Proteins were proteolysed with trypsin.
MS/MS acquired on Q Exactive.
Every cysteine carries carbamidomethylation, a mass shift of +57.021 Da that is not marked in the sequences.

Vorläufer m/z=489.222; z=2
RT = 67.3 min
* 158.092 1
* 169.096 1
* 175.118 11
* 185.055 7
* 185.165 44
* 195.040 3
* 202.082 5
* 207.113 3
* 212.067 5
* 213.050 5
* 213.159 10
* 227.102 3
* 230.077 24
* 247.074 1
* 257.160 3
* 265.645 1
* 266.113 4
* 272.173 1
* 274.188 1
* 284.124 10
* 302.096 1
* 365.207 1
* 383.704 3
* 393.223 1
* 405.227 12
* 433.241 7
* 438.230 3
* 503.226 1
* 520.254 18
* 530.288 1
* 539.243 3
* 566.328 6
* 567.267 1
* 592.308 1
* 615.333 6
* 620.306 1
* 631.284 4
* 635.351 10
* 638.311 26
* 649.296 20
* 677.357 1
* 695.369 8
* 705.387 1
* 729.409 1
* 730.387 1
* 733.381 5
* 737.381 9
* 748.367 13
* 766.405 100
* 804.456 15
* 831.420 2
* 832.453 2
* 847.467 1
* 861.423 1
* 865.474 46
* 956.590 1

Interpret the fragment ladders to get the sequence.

The 2+ precursor ion, m/z 489.222, has neutral mass 976.429 Da.

From a start of water plus a proton (19.018), the y ions read from the C-terminal end:
y1 175.118: +156.100 = R
y2 274.188: +99.070 = V
y3 405.227: +131.039 = M
y4 520.254: +115.027 = D
y5 649.296: +129.042 = E
y6 748.367: +99.071 = V
The whole peptide (MH+) lies 229.07 above the last y ion, matching possibly D + N (order not shown)

Reading, N- to C-terminus: [229.07]VEDMVR (unresolved stretches are given as masses).

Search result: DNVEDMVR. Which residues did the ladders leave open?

229.07 = DN (calculated 229.070)
Peptide mass: 976.428 Da (calculated).

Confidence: firm, 99%
Peak labels: 175.118 -> y1, 274.188 -> y2, 405.227 -> y3, 520.254 -> y4, 649.296 -> y5, 748.367 -> y6, 230.077 -> b2, 158.092 -> y1-NH3, 257.160 -> y2-NH3, 503.226 -> y4-NH3, 631.284 -> y5-H2O, 212.067 -> b2-H2O, 213.050 -> b2-NH3, 202.082 -> a2